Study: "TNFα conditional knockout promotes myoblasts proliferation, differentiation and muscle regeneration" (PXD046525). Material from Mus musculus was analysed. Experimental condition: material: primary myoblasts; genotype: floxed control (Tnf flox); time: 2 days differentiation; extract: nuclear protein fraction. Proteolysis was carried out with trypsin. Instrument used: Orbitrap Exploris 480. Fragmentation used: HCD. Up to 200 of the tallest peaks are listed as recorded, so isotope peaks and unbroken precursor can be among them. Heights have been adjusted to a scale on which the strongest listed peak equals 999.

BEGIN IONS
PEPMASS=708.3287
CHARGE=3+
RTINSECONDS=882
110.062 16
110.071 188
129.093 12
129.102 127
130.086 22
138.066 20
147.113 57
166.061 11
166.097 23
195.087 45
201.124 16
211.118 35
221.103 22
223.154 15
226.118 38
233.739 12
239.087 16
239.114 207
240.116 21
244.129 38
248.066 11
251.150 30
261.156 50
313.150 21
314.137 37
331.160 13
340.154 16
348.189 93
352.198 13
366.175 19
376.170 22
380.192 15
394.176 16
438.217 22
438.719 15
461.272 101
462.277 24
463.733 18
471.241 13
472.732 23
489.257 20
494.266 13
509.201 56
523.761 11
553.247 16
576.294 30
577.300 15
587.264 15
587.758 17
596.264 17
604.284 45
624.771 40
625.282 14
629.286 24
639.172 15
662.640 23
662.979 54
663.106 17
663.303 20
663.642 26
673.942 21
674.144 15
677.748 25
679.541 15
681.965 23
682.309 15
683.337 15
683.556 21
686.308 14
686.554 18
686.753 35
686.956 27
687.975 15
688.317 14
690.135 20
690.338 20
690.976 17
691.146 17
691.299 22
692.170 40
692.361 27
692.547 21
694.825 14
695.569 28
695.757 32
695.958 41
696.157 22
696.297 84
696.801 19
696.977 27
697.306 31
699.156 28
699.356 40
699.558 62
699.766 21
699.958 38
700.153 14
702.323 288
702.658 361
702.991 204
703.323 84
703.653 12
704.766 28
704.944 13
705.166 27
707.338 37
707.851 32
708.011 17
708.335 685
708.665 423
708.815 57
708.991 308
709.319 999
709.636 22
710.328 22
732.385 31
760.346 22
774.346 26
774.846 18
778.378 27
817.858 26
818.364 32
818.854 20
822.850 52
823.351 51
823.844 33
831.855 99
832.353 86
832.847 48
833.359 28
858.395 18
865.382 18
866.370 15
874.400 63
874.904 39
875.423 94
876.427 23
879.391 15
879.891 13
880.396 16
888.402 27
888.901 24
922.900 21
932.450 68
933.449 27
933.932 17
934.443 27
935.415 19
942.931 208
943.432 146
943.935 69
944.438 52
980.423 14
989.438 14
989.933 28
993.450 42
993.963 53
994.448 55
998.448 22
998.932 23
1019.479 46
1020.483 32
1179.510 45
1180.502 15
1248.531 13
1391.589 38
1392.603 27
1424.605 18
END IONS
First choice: HTHIDKPDC[Carbamidomethyl]SGPAMDISNK (prob. 0.99)
Chemical formula: C87H139N27O31S2 | Precursor error: +3.3 ppm | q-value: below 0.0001 | Protein: Transmembrane 9 superfamily member 2 (Tm9sf2, P58021) | Location: 241-259
Matched peaks:
110.071 imm. H
129.102 y1-H2O
130.086 y1-NH3
147.113 y1
201.124 IS internal
211.118 a2
221.103 b2-H2O
223.154 HI-CO internal
226.118 GPA internal
239.114 b2
240.116 b2 M+1
244.129 y2-NH3
251.150 HI internal
261.156 y2
313.150 SGPA internal
331.160 y3-NH3
348.189 y3
352.198 THI internal
366.175 HID internal
376.170 b3
438.217 y8++
438.719 y8++ M+1
461.272 y4
462.277 y4 M+1
463.733 b8-H2O++
471.241 b4-H2O
472.732 b8++
489.257 b4
576.294 y5
577.300 y5 M+1
587.264 b10-H2O++
587.758 b10-NH3++
596.264 b10++
604.284 b5
624.771 b11++
662.640 y18+++
662.979 y18+++ M+1
696.297 y13++
696.801 y13++ M+1
697.306 y13++ M+2
702.323 precursor-H2O+++
702.658 precursor-H2O+++ M+1
702.991 precursor-H2O+++ M+2
703.323 precursor-H2O+++ M+3
732.385 b6
760.346 y14++
774.346 b14++
774.846 b14++ M+1
778.378 y7
817.858 y15++
818.364 y15++ M+1
822.850 b15-H2O++
823.351 b15-H2O++ M+1
831.855 b15++
832.353 b15++ M+1
832.847 b15++ M+2
858.395 y8-NH3
874.400 y16++
874.904 y16++ M+1
875.423 y8
876.427 y8 M+1
879.391 b16-H2O++
879.891 b16-H2O++ M+1
880.396 b16-H2O++ M+2
888.402 b16++
888.901 b16++ M+1
922.900 b17-H2O++
932.450 y9
933.449 y9 M+1
933.932 y17-H2O++
942.931 y17++
943.432 y17++ M+1
943.935 y17++ M+2
944.438 y17++ M+3
980.423 b18-NH3++
993.450 y18++
1019.479 y10
1020.483 y10 M+1
1179.510 y11
1248.531 b11
1391.589 y13
1392.603 y13 M+1